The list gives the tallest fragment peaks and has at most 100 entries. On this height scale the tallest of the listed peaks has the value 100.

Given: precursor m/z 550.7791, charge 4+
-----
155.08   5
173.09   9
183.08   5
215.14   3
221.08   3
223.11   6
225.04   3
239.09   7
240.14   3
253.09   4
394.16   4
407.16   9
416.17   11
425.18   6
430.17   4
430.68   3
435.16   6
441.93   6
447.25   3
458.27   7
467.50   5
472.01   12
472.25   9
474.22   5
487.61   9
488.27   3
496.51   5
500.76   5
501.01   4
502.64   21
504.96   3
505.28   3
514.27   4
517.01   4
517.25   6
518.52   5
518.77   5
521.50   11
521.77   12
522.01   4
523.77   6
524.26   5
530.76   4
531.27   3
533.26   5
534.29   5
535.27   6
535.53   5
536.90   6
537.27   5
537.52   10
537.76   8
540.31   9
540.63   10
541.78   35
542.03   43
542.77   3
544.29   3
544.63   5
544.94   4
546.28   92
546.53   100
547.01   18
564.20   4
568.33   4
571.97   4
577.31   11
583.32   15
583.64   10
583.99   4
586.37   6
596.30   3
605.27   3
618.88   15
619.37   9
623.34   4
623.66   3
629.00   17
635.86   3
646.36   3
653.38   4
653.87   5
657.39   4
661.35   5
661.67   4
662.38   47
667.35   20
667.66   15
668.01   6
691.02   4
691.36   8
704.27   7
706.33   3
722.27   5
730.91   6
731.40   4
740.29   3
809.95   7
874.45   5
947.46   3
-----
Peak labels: precursor-NH3(4+) 546.53; precursor-H2O(4+) 546.28; y(12)(2+) 662.38; y(18)(3+) 667.35; y(17)(3+) 629.00; y(16)(3+) 583.32; y(11)(2+) 618.88; y(17)(4+) 472.01; y(17)(4+) isotope 472.25; y(13)(3+) 487.61; y(15)(3+) 540.31; a(2) 173.09; y(19)(3+) isotope 691.36; y(4) 458.27; y(15)(2+) 809.95; y(12)(3+) 441.93; y(5) 586.37; b(4)-H2O 435.16; y(13)(2+) 730.91; y(16)(2+) 874.45; y(19)(4+) isotope 518.77; y(18)(4+) 500.76; b(2)-H2O 183.08; y(12)-NH3(2+) 653.87; y(19)(4+) 518.52; b(7)-H2O 722.27; b(8)-H2O(2+) 430.17; y(6) 657.39; y(10)(2+) 568.33; b(5)-H2O 564.20; DH internal 253.09; y(19)(3+) 691.02; y(18)(4+) isotope 501.01; y(12)-H2O(2+) 653.38; y(2) 215.14; b(7) 740.29
First choice: EADHEGTHSTKRGHAKSRPV
Confidence: very strong
Runners-up: n/a
Mods: none
Chemical formula: C90H146N34O31
Theoretical neutral mass: 2199.0893 Da
Error: -0.9 ppm
Share of listed intensity explained: 52%
Taxon: Homo sapiens

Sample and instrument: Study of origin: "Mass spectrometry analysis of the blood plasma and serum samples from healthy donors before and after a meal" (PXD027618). Sample from Homo sapiens. The sample: material: blood serum; clinical group: healthy; extract: endogenous peptides (below 10 kDa ultrafiltrate, C18 desalted). The peptides under study were measured in the absence of a protease digestion step. The mass spectrometer was Q Exactive HF.